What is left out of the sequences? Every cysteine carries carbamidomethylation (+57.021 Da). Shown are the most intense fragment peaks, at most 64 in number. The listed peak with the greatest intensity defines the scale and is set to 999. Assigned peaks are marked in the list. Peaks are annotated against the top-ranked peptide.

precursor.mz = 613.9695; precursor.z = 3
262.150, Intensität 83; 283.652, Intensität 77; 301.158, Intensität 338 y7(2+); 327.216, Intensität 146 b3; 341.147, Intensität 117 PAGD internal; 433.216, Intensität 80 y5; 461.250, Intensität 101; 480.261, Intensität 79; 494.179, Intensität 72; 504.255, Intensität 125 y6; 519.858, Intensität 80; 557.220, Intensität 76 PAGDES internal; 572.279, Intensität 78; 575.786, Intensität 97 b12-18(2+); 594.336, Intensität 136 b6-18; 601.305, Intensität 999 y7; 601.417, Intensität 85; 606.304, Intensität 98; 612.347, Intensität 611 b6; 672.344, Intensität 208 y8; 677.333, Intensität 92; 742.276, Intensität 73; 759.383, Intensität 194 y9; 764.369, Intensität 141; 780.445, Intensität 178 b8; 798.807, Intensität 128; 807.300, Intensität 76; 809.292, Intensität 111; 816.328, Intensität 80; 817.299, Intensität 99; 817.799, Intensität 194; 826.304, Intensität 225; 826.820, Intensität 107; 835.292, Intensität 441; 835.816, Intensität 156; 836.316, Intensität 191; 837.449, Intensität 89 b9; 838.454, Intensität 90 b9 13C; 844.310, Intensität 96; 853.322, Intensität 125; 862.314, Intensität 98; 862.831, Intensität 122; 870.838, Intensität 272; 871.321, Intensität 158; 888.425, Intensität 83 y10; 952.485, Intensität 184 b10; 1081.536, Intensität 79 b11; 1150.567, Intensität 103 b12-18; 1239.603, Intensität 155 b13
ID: RVAPSTPAGDESAPASGGGR
Confidence: confident
Theoretical neutral mass: 1838.8871 Da | Bond coverage: 10 of 19 | Protein match: Uncharacterized protein (MXAN_3776, Q1D5W5) | Taxon: Myxococcus xanthus | Observed mass: 1838.887 Da | Stretches of unproven order: R1-A3, P4-T6, P7-A8, S16-R20

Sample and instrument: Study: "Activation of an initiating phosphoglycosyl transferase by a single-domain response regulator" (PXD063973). Sampled organism(s): Myxococcus xanthus DK 1622. Sample conditions: strain: DK1622 background; material: cells. For digestion, trypsin was used. Instrument = Orbitrap Exploris 480; fragmentation = HCD.